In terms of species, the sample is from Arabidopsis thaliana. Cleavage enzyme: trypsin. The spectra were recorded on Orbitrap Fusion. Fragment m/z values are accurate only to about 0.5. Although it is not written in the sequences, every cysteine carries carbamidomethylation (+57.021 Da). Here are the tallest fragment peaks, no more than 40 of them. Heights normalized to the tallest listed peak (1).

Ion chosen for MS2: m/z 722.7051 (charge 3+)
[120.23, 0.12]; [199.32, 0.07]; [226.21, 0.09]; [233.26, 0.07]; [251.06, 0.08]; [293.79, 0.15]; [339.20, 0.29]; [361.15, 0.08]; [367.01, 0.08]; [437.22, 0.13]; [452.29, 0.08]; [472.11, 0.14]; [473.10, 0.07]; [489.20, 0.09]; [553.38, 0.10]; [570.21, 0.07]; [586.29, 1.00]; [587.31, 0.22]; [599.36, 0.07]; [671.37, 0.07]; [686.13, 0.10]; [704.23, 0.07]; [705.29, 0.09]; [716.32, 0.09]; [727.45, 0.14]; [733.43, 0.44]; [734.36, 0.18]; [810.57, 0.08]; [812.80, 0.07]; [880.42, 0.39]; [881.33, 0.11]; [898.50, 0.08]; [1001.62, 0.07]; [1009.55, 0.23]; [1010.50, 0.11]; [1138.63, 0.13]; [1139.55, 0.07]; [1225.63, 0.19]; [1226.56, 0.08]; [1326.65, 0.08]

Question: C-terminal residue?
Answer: R = arginine.

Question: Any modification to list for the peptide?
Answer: No, none to report.

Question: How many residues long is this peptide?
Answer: Its length is 17 residues.

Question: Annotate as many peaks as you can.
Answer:
m/z 361.15: y2
m/z 489.20: y3
m/z 586.29: y4
m/z 293.79: y4++
m/z 733.43: y5
m/z 880.42: y6
m/z 1009.55: y7
m/z 1138.63: y8
m/z 1225.63: y9
m/z 1326.65: y10
m/z 599.36: b5
m/z 727.45: b6
m/z 716.32: y5-NH3
m/z 233.26: a2
m/z 587.31: y4 isotope
m/z 734.36: y5 isotope
m/z 881.33: y6 isotope
m/z 1010.50: y7 isotope
m/z 1139.55: y8 isotope
m/z 1226.56: y9 isotope

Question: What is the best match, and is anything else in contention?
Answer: FLQPLQLTSEEFFPQWR - confident, 99%

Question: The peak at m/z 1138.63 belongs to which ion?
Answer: The ion observed at m/z 1138.63 is y8. It represents the last 8 residues (EEFFPQWR), charge 1+.